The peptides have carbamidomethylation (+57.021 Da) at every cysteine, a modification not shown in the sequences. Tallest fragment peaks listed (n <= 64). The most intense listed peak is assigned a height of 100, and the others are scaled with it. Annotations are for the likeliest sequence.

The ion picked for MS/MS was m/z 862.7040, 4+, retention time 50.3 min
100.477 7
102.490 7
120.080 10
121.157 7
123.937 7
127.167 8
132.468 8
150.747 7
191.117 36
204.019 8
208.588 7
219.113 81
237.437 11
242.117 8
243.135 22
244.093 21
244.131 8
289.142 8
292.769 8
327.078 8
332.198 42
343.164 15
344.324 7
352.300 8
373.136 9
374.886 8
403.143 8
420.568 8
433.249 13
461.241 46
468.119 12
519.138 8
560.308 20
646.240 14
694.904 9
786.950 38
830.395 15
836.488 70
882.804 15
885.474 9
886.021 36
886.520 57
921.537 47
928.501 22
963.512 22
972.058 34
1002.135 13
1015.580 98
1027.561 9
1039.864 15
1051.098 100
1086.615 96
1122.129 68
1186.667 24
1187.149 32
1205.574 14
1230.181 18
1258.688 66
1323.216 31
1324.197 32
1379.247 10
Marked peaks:
y12 2+	694.90
y14 2+	786.95
y15 2+	836.49
y16 2+	886.02
y17 2+	921.54
y18 2+	972.06
y19 2+	1015.58
y20 2+	1051.10
y21 2+	1086.62
y22 2+	1122.13
y23 2+	1186.67
y24 2+	1230.18
y25 2+	1258.69
y26 2+	1323.22
y28 3+	963.51
b2	219.11
b3	332.20
b4	461.24
b5	560.31
a2	191.12
a4	433.25
internal LE	243.14
internal NE	244.09
internal EVN	343.16
internal NEE	373.14
internal EEGS	403.14
immonium F	120.08
y16 2+ 13C	886.52
First choice: AFLEVNEEGSEAAASTAVVIAGRSLNPNRVTFK
Reliability: firm
Modifications: none | Theoretical neutral mass: 3446.7794 Da | Precursor error: +2.2 ppm | Intensity explained: 76% | Source protein: Antithrombin-III (SERPINC1, P01008) | Protein positions: 403-435 | Taxon: Homo sapiens | Observed mass: 3446.787 Da | Order not fixed by the main ion series: A1-F2, N6-E7, I20-A21, G22-K33

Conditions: The sample was sourced from Homo sapiens. Cleaved with trypsin. Fragmentation by HCD.